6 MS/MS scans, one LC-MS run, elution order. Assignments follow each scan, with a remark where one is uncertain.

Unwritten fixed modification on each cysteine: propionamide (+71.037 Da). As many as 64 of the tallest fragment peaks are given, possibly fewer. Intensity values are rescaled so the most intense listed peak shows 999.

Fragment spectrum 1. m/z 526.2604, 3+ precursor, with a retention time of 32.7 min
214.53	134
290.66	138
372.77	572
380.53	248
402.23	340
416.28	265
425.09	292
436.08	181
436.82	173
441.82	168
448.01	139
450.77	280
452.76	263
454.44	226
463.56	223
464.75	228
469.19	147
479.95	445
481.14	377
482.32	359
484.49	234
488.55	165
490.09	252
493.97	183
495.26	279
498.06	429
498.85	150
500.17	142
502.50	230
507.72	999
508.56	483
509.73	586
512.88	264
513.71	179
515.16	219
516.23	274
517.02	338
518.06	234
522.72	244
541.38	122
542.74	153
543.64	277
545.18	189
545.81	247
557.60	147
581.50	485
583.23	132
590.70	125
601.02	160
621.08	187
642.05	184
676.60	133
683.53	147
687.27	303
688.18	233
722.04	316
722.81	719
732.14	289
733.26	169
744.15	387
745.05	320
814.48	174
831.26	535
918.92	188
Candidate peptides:
* MAGKASEGVYSSYPK isolated at M+2: 98%
PTMs: none; Molecular formula: C69H107N17O23S; Calculated mass: 1573.7446 Da; Cleavages seen: 8 of 14; Measured neutral mass: 1575.759 Da (M+2 peak)
Ions assigned:
| m/z | ion |
|---|---|
| 493.97 | y(4) |
| 744.15 | y(6) |
| 372.77 | y(6)++ |
| 450.77 | y(8)++ |
| 515.16 | y(9)++ |
| 687.27 | y(13)++ |
| 722.81 | y(14)++ |
| 732.14 | b(8) |
| 831.26 | b(9) |
| 416.28 | b(9)++ |
| 498.06 | b(10)++ |
| 541.38 | b(11)++ |
| 733.26 | b(8) iso1 |

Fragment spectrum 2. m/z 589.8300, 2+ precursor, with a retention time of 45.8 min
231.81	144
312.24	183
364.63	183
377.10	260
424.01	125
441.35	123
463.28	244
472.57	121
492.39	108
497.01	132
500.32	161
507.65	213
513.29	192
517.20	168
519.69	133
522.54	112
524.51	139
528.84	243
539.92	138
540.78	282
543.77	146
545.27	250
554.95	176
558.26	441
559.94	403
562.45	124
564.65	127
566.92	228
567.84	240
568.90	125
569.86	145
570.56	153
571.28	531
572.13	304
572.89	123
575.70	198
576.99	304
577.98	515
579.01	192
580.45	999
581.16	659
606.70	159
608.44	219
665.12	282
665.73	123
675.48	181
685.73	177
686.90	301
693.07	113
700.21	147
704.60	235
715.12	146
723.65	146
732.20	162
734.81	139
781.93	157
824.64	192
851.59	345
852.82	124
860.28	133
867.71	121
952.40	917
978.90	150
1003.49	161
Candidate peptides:
* PKTFLVDTTR isolated at M+1: 99%
PTMs: none; Molecular formula: C53H88N14O16; Calculated mass: 1176.6503 Da; Cleavages seen: 5 of 9; Measured neutral mass: 1177.645 Da (M+1 peak)
Ions assigned:
| m/z | ion |
|---|---|
| 492.39 | y(4) |
| 704.60 | y(6) |
| 851.59 | y(7) |
| 952.40 | y(8) |
| 1003.49 | b(9) |
| 580.45 | prec-H2O++ |

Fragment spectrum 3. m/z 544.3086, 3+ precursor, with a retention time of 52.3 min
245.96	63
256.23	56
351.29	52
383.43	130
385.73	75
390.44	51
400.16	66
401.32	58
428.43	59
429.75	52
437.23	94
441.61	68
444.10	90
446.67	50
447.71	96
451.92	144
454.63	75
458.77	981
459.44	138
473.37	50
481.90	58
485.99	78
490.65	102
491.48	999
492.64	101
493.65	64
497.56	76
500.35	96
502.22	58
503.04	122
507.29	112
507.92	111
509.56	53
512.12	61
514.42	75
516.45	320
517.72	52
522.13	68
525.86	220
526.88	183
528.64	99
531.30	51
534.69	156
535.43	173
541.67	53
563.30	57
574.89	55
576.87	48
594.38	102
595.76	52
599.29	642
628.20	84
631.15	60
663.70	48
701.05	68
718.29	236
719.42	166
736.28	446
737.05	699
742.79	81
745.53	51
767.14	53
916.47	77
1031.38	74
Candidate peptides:
* GTPLHLVGQQPAVGQK isolated at M+1: 99%
PTMs: none; Molecular formula: C72H120N22O21; Calculated mass: 1628.8998 Da; Cleavages seen: 7 of 15; Measured neutral mass: 1629.904 Da (M+1 peak)
Ions assigned:
| m/z | ion |
|---|---|
| 502.22 | y(5) |
| 599.29 | y(6) |
| 428.43 | y(8)++ |
| 736.28 | y(14)++ |
| 491.48 | y(14)+++ |
| 256.23 | b(3) |
| 718.29 | b(7) |
| 516.45 | b(10)++ |
| 742.79 | b(15)++ |
| 351.29 | b(4)-H2O |
| 507.29 | b(10)-H2O++ |

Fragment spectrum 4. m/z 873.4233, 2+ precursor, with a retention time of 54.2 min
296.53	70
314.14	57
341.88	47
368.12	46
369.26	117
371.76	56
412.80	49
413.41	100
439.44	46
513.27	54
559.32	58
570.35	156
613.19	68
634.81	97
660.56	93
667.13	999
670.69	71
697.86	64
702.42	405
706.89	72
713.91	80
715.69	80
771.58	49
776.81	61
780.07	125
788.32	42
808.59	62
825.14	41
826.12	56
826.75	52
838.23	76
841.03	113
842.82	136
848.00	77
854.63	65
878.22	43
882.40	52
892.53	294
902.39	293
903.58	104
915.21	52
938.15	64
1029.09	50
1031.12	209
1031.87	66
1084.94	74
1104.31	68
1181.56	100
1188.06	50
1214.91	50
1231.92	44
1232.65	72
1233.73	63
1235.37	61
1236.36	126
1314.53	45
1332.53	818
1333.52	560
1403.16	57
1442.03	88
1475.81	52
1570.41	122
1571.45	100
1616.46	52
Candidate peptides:
* AGGGVAPGFEGGQM[Oxidation]PLQR isolated at M+1: 99%
PTMs: oxidation on M14; Molecular formula: C74H117N23O24S; Calculated mass: 1743.8363 Da; Cleavages seen: 8 of 17; Measured neutral mass: 1744.832 Da (M+1 peak)
Ions assigned:
| m/z | ion |
|---|---|
| 513.27 | y(4) |
| 788.32 | y(6) |
| 902.39 | y(8) |
| 1031.12 | y(9) |
| 1235.37 | y(11) |
| 1332.53 | y(12) |
| 667.13 | y(12)++ |
| 702.42 | y(13)++ |
| 413.41 | b(6) |
| 1570.41 | b(17) |
| 1314.53 | y(12)-H2O |
| 882.40 | b(11)-H2O |
| 314.14 | a(5) |
| 903.58 | y(8) iso1 |
| 1333.52 | y(12) iso1 |
| 1571.45 | b(17) iso1 |

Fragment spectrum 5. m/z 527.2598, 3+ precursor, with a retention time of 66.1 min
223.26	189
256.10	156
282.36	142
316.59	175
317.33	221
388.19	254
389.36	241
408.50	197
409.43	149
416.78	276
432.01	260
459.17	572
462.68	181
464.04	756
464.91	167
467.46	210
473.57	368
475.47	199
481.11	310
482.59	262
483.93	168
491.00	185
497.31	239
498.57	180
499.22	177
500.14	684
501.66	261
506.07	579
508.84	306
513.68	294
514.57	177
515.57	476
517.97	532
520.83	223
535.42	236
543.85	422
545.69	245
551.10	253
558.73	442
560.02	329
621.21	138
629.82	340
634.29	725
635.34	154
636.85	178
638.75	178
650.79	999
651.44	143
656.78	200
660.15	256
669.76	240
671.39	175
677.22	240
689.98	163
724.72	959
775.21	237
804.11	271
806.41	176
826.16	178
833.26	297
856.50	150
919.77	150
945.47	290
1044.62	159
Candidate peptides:
* MM[Oxidation]GKPVDGLVAGMEK isolated at M+1: 80%
* M[Oxidation]MGKPVDGLVAGMEK isolated at M+1: 15%
Same sequence; the site is what is uncertain.
Measured neutral mass: 1578.758 Da (M+1 peak)
Ions assigned (best match):
| m/z | ion |
|---|---|
| 634.29 | y(6) |
| 650.79 | y(13)++ |
| 724.72 | y(14)++ |
| 660.15 | b(6) |
| 775.21 | b(7) |
| 388.19 | b(7)++ |
| 416.78 | b(8)++ |
| 945.47 | b(9) |
| 473.57 | b(9)++ |
| 464.04 | y(4) or b(4) |
| 558.73 | y(11)++ or b(11)++ |
| 520.83 | prec-H2O+++ |
| 635.34 | y(6) iso1 |

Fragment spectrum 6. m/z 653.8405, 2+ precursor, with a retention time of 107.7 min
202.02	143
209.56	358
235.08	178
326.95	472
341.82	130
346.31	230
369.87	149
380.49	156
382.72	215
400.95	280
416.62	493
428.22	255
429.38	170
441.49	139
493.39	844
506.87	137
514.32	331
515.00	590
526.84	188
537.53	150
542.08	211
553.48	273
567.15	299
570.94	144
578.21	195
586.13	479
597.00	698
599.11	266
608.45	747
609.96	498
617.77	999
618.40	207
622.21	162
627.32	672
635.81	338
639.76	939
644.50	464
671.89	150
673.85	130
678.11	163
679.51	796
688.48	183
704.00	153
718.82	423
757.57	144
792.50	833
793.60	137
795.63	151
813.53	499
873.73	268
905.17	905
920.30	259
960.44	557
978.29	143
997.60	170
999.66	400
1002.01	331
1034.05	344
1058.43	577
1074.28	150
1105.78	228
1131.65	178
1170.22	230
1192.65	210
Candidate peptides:
* LSAELLDAFNGR isolated at M+1: 98%
PTMs: none; Molecular formula: C57H92N16O19; Calculated mass: 1304.6725 Da; Cleavages seen: 7 of 11; Measured neutral mass: 1305.666 Da (M+1 peak)
Ions assigned:
| m/z | ion |
|---|---|
| 346.31 | y(3) |
| 493.39 | y(4) |
| 679.51 | y(6) |
| 792.50 | y(7) |
| 1105.78 | y(10) |
| 553.48 | y(10)++ |
| 1192.65 | y(11) |
| 597.00 | y(11)++ |
| 514.32 | b(5) |
| 627.32 | b(6) |
| 813.53 | b(8) |
| 960.44 | b(9) |
| 1131.65 | b(11) |
| 644.50 | prec-H2O++ |
| 793.60 | y(7) iso1 |

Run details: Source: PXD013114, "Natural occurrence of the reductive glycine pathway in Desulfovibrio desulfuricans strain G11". The origin of the sample is Desulfovibrio falkowii. Tests whether Desulfovibrio desulfuricans strain G11 fixes CO2 through the reductive glycine pathway. Label-free proteomes of cells grown autotrophically (H2/CO2/sulphate) were compared with cells grown heterotrophically with added acetate (acetate/H2/CO2/sulphate), in biological replicates; only two heterotrophic runs are in this set. Conditions of this sample: strain: G11 (DSM 7057); material: cells; medium: heterotrophic (acetate/H2/CO2/sulphate); time: late exponential phase. The protein sample was treated with trypsin for digestion. The peptide ions were fragmented by CID; the mass spectrometer was LTQ Orbitrap. Fragments were measured at unit resolution, so match them within 0.5 m/z.